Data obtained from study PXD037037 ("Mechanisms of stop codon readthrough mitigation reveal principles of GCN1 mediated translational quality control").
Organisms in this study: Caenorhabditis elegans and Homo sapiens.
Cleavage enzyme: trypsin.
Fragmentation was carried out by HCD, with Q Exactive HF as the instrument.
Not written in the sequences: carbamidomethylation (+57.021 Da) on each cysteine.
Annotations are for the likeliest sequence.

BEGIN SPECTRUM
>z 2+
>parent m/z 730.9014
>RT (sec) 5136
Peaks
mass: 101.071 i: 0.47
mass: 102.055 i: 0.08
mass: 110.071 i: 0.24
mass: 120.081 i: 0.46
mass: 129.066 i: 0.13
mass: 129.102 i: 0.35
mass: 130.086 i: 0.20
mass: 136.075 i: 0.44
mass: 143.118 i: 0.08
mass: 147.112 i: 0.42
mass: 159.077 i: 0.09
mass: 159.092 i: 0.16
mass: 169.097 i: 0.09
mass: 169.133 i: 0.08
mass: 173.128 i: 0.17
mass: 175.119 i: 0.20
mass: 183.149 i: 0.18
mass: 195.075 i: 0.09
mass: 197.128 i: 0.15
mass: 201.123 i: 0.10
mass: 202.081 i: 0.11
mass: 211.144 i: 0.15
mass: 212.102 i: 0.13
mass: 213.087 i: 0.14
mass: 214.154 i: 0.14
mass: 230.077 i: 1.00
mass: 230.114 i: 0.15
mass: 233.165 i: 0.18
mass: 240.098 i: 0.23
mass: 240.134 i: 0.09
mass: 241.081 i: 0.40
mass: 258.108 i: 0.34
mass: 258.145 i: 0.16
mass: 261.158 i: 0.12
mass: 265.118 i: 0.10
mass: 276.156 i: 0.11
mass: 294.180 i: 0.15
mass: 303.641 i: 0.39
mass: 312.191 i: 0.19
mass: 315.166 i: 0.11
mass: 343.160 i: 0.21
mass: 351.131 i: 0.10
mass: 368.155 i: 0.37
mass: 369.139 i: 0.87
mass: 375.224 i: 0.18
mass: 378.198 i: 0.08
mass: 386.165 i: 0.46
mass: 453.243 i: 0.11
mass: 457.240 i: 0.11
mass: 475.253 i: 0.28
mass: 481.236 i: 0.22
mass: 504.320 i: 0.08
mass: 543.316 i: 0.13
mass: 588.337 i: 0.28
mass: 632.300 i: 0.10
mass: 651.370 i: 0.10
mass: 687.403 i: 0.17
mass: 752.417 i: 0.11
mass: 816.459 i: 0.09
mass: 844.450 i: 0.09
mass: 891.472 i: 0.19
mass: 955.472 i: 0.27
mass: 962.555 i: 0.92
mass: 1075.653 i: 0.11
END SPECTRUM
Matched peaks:
  101.071 a1
  102.055 imm E
  129.102 y1-H2O
  130.086 y1-NH3
  136.075 imm Y
  147.112 y1
  183.149 internal-IP-CO
  211.144 internal-IP
  230.114 a2
  240.098 b2-H2O
  241.081 b2-NH3
  258.108 b2
  258.145 y2-H2O
  265.118 internal-TY
  276.156 y2
  294.180 internal-PLT-H2O
  312.191 internal-PLT
  368.155 b3-H2O
  369.139 b3-NH3
  375.224 y3
  386.165 b3
  475.253 internal-PLTY
  481.236 b4-H2O
  588.337 internal-PLTYI
  651.370 y5
  687.403 internal-PLTYIV
  752.417 y6
  962.555 y8
Candidate peptides:
  QEQIPLTYIVEK (confidence 99%)
Mods: none; Molecular formula: C67H109N15O21; Error: -2.7 ppm; Matched intensity: 57%; Bonds covered: 8 of 11; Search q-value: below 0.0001; Protein match: Metalloendopeptidase OMA1, mitochondrial (OMA1, Q96E52); Protein positions: 509-520; Protein's organism: Homo sapiens